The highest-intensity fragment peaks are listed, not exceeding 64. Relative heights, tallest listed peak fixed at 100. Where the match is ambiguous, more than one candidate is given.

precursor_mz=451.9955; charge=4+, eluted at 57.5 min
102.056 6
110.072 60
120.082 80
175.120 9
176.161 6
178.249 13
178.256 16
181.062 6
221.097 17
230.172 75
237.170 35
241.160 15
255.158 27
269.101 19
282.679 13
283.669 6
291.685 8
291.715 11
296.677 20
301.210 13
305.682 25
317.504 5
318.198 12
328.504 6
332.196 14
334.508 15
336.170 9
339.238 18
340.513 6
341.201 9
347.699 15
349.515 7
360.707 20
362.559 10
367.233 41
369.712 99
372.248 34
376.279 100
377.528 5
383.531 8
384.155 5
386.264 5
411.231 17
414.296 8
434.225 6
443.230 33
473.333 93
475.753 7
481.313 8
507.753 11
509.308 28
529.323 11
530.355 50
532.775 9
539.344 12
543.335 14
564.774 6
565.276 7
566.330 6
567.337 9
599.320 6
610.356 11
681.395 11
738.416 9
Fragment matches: imm(E) at 102.056, imm(H) at 110.072, imm(F) at 120.082, intact tag at 230.172, y2^2+ at 237.170, b3^2+ at 255.158, b4-18^2+ at 296.677, b1 at 301.210, b4^2+ at 305.682, b5-18^2+ at 332.196, b5^2+ at 341.201, b6-18^2+ at 360.707, b6^2+ at 369.712, b2 at 372.248, y1 at 376.279, b7-18^2+ at 434.225, b7^2+ at 443.230, y2 at 473.333, a3 at 481.313, b8^2+ at 507.753, b3 at 509.308, y3 at 530.355, b9^2+ at 564.774, b9^2+ iso1 at 565.276, b4 at 610.356, b5 at 681.395, b6 at 738.416
Best candidate: [TMT6plex]-AAHTAGM[Oxidation]ENFGPK[TMT6plex]
Match probability: 99%
Formula: C73[13C]8H127N19[15N]2O23S
From protein: Peptidase C45 acyl-coenzyme A:6-aminopenicillanic acid acyl-transferase (Dhaf_3984, B8FSY1)
Protein positions: 34-46
Organism: Desulfitobacterium hafniense
Neutral mass: 1803.953 Da
Order not shown by the fragments: none

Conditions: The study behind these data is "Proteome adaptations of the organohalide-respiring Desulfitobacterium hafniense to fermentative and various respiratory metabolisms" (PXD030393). Sample: Desulfitobacterium hafniense DCB-2. The sample was digested using trypsin. Recorded with HCD fragmentation (instrument: Orbitrap Fusion Lumos).